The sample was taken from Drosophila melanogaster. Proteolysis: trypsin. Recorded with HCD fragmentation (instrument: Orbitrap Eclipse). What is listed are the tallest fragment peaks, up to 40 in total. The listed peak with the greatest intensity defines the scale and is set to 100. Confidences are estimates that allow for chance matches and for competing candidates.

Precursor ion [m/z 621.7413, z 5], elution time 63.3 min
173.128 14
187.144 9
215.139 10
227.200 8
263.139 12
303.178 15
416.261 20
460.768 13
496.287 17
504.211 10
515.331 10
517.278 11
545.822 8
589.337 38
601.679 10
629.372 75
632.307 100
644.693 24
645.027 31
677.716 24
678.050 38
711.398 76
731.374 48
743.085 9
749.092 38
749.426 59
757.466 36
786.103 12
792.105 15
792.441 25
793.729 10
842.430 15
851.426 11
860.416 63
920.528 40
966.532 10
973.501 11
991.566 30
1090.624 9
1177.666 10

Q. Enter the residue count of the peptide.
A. Its length is 28 residues.

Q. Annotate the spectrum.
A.
y3	303.178
y4	416.261
y5	515.331
y6	629.372
y7	757.466
y8	920.528
y8^2	460.768
y9	991.566
y9^2	496.287
y10^2	545.822
y11	1177.666
y11^2	589.337
y16^3	601.679
y17^2	966.532
y17^3	644.693
y18^3	677.716
y19^3	711.398
y20^3	749.092
y21^3	792.105
b5	517.278
b6	632.307
b7	731.374
b8	860.416
b9	973.501
b15^2	851.426
LT-CO internal	187.144
LT internal	215.139
y17^3 isotope	645.027
y18^3 isotope	678.050
y20^3 isotope	749.426
y21^3 isotope	792.441

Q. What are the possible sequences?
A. KVASMDVELTVEERNLLSVAYKNVIGAR
Conf.: 0.99

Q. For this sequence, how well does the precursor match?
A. The theoretical m/z is 621.7413, which gives an error of 0.0 ppm.

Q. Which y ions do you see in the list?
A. y3, y4, y5, y6, y7, y8, y9, y10, y11, y16, y17, y18, y19, y20 and y21.